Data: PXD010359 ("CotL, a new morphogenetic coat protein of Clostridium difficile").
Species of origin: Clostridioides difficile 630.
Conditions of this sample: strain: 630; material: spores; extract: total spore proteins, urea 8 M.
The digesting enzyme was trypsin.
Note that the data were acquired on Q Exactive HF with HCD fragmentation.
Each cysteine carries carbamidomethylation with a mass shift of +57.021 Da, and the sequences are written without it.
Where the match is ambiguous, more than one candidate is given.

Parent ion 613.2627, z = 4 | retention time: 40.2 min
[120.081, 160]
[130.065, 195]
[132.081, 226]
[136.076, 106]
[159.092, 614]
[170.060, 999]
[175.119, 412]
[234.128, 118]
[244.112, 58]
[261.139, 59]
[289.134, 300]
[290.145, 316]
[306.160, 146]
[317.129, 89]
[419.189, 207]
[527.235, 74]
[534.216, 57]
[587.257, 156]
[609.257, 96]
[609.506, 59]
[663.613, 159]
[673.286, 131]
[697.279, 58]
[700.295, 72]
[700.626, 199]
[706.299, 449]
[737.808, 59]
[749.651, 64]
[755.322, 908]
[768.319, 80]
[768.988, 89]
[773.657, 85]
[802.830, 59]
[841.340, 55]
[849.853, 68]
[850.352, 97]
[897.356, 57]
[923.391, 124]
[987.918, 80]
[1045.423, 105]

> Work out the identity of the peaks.
imm. F: 120.081
imm. Y: 136.076
imm. W: 159.092
y1: 175.119
y2: 290.145
a2: 306.160
y3: 419.189
y8^2: 527.235
y4: 534.216
y13^3: 587.257
y15^3: 663.613
y10^2: 673.286
y5: 697.279
y16^3: 706.299
y11^2: 737.808
y17^3: 755.322
y6: 768.319
y7: 897.356

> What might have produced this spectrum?
WFQNDREEYEREAYDEDR
Match confidence: secure
Next best: nothing close

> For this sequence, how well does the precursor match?
m/z calculated: 613.2625. Resulting error: +0.4 ppm.

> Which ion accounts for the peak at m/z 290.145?
What appears at m/z 290.145 is y2, namely the last 2 residues (DR), charge 1+.

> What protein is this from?
Uncharacterized protein (CD630_15810, Q186D6), residues 21 to 38.